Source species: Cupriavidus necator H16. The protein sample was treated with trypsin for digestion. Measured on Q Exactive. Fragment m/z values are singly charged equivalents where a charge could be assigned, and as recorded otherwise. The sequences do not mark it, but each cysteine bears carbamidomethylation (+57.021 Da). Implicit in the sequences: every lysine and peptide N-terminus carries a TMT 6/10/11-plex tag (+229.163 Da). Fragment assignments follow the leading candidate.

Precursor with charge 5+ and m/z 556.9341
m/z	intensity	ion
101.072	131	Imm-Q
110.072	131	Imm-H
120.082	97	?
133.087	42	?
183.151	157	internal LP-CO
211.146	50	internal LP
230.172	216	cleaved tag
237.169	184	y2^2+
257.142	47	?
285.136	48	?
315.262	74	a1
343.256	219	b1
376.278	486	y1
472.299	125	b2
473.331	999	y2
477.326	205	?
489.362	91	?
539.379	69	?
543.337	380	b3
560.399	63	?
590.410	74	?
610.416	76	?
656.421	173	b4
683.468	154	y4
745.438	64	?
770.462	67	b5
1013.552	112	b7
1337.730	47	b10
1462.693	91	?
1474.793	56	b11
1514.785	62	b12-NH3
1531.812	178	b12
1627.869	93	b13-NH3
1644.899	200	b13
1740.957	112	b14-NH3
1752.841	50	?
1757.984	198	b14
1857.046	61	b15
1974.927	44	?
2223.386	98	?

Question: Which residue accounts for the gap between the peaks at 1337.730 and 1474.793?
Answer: A difference of 137.063 is observed; it matches histidine (H), residue mass 137.059.

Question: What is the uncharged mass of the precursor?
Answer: 2779.634 Da, i.e. (m/z − 1.00728) × 5.

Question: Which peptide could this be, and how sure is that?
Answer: IEALNQDPNIHGILVQLPLPK 0.99

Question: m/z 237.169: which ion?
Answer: m/z 237.169 represents y2^2+, namely the last 2 residues (PK), charge 2+.

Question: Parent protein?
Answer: Bifunctional protein FolD (folD, Q0KBW5), residues 82 to 102.